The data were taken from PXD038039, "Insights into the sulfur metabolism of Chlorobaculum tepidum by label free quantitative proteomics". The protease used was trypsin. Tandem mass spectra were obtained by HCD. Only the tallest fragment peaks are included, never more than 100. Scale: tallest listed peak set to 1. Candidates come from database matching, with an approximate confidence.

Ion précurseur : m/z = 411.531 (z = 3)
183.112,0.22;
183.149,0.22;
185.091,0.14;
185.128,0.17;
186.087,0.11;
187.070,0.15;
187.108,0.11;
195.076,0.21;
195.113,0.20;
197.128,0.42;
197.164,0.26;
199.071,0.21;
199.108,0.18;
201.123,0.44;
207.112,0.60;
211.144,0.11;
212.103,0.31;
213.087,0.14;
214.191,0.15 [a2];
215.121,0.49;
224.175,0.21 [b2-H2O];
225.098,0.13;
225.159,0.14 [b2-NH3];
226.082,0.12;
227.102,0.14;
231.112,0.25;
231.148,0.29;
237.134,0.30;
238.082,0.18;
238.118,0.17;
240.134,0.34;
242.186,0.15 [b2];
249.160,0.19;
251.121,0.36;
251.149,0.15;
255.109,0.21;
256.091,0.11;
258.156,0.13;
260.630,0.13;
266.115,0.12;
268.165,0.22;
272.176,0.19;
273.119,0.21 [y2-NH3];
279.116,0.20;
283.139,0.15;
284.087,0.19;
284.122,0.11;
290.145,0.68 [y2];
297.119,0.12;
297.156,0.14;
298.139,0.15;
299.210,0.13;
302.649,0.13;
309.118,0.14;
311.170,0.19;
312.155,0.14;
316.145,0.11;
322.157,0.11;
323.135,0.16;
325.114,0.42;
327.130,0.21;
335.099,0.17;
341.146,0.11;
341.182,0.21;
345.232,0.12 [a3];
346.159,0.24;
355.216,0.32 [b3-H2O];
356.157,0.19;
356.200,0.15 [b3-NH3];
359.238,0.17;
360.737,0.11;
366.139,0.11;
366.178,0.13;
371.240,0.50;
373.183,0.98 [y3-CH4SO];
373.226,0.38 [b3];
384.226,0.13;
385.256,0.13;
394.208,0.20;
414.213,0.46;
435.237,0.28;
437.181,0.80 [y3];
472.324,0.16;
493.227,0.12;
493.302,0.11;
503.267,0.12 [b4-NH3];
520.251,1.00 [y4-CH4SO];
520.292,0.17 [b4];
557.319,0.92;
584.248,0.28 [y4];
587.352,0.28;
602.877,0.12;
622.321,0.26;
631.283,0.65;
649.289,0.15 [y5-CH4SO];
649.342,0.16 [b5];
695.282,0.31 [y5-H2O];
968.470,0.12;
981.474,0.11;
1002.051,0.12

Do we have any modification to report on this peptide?
Yes. What should be reported: oxidation on M7.

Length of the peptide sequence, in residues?
9 residues long.

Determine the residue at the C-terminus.
R = arginine.

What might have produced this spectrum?
KIMFEFM(+15.99)DR
How sure: 99%

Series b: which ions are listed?
b2, b3, b4 and b5.

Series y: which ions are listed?
y2, y3 and y4.